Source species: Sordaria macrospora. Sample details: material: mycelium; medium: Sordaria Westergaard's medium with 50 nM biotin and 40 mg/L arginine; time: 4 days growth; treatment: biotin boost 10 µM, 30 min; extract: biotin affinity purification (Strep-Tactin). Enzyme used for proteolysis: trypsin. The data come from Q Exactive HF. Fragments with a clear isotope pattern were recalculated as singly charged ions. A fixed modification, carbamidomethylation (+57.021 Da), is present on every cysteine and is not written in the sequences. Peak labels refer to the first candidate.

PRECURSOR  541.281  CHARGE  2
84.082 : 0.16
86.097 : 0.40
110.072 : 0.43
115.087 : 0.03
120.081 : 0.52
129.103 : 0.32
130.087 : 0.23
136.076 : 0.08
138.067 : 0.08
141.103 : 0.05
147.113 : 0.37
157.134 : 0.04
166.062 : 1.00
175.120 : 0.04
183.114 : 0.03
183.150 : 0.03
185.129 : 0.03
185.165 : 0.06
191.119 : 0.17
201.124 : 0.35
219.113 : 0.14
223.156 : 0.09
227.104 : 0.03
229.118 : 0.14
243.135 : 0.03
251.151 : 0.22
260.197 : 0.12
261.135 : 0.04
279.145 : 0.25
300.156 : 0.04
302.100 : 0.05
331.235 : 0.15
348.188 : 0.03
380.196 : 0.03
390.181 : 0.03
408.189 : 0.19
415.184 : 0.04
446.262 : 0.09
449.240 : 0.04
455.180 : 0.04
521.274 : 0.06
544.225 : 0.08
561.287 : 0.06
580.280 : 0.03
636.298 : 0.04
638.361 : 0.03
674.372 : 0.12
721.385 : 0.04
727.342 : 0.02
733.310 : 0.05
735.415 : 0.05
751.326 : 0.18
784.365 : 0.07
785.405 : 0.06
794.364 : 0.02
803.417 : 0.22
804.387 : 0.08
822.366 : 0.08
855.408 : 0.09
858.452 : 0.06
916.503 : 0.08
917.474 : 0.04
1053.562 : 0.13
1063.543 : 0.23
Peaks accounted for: y_1 at 147.11; y_2 at 260.20; y_3 at 331.24; y_4 at 446.26; y_5 at 561.29; y_6 at 674.37; y_7 at 803.42; y_8 at 916.50; b_1 at 166.06; b_2 at 279.15; b_3 at 408.19; b_4 at 521.27; b_5 at 636.30; b_6 at 751.33; b_7 at 822.37; y_1-H2O at 129.10; y_1-NH3 at 130.09; y_7-H2O at 785.41; b_3-H2O at 390.18; b_6-H2O at 733.31; a_1 at 138.07; a_2 at 251.15; a_3 at 380.20; a_7 at 794.36; int(AL-CO) at 157.13; int(AL) at 185.13; int(LD-CO) at 201.12; int(LD) at 229.12; int(IE) at 243.14; int(DAL) at 300.16; int(DDA) at 302.10; int(LDDA) at 415.18; K-NH3 immonium at 84.08; L/I immonium at 86.10; H immonium at 110.07
What it could be:
1. (fo)-HIELDDALK (highly likely)
Share of listed intensity explained: 71% | Bond coverage: 8 of 8 | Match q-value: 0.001 | Protein match: Glycosyl transferase family 1 domain-containing protein (SMACR_05699, A0A8S8ZNX9) | Location: 253-261 | Organism: Sordaria macrospora | Measured neutral mass: 1080.547 Da